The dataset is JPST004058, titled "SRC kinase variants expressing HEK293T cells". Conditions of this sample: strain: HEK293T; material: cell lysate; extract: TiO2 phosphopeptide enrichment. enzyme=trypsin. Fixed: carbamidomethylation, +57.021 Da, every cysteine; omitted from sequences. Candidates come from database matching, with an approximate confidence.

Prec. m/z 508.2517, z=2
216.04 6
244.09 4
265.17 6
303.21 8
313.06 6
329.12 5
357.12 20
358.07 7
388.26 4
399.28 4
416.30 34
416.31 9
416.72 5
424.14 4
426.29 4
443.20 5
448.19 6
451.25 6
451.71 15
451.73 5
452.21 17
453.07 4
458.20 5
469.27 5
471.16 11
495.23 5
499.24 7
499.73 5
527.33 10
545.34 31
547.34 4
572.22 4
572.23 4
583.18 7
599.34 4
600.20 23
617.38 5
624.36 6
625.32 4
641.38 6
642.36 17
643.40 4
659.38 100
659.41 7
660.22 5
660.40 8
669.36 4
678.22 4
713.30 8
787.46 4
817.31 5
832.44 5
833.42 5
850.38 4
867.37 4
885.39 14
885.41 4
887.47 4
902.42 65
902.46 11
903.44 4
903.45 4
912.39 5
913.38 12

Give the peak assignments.
y2 +KR 303.21, y3 +L 416.30, y4 +E 545.34, y5 +N 659.38, y6 +Y(ph) 902.42, y6^2 451.71, b2 +LY(ph) 357.12, b3 +N 471.16, b4 +E 600.20, b5 +L 713.30, y3-NH3 399.28, y4-H2O 527.33, y5-H2O 641.38, y5-NH3 642.36, y6-NH3 885.39, y6-NH3^2 443.20, b4-NH3 583.18, a2 329.12, precursor-H2O^2 499.24, precursor-NH3^2 499.73, internal-NE 244.09, imm. Y(ph) 216.04

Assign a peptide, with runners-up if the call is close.
1. LY(ph)NELKR (confident, 99%)

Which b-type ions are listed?
b2, b3, b4 and b5.

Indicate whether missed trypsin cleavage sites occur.
The enzyme failed to cut after K6, giving a count of 1.

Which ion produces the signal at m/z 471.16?
The peak at m/z 471.16 belongs to b3, i.e. the first 3 residues (LYN), charge 1+.

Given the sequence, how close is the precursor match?
Error in ppm: -1.1 (calculated m/z 508.2522).